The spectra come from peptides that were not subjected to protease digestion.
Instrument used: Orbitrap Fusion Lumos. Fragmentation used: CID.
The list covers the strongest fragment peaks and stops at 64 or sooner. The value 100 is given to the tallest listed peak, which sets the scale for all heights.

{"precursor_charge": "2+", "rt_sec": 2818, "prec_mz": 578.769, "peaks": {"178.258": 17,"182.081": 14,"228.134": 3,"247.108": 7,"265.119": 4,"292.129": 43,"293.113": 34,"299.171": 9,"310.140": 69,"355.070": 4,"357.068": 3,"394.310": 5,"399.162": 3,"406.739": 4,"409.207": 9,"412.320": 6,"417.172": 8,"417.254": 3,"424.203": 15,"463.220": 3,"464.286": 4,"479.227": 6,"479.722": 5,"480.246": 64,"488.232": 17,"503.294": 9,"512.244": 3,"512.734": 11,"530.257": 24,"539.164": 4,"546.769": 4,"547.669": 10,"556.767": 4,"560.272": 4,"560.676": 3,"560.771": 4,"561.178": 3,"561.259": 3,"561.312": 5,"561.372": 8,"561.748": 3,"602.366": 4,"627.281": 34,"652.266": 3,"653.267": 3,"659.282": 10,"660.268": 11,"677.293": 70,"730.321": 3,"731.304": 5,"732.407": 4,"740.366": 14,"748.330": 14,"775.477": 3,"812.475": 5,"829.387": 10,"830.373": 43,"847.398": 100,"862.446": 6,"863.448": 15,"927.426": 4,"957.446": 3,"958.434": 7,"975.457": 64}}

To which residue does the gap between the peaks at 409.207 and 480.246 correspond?
The step is 71.039; alanine (A) has residue mass 71.037 and matches it.

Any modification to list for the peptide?
Yes (oxidation on M6).

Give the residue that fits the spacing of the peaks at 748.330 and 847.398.
For a gap of 99.068, the match is valine (V), with residue mass 99.068.

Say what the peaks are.
y1 +Y 182.08 | y2 +Q 310.14 | y3 +V 409.21 | y4 +A 480.25 | y5 +M(+15.99) 627.28 | y6 +L 740.37 | b4 417.17 | b5 +L 530.26 | b6 +M(+15.99) 677.29 | b7 +A 748.33 | b8 +V 847.40 | b9 +Q 975.46 | y2-H2O 292.13 | y2-NH3 293.11 | y4-NH3 463.22 | b4-H2O 399.16 | b5-H2O 512.24 | b6-H2O 659.28 | b6-NH3 660.27 | b7-H2O 730.32 | b7-NH3 731.30 | b8-H2O 829.39 | b8-NH3 830.37 | b9-H2O 957.45 | b9-NH3 958.43 | precursor-CH4SO++ 546.77 | internal VQ 228.13 | internal AVQ 299.17

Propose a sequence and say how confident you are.
SNSQLM(+15.99)AVQY
Reliability: very high
Probably mixed in: YEMEVSQRL [z=2] - y4 503.29 | y5 602.37 | b5 652.27 | y7 862.45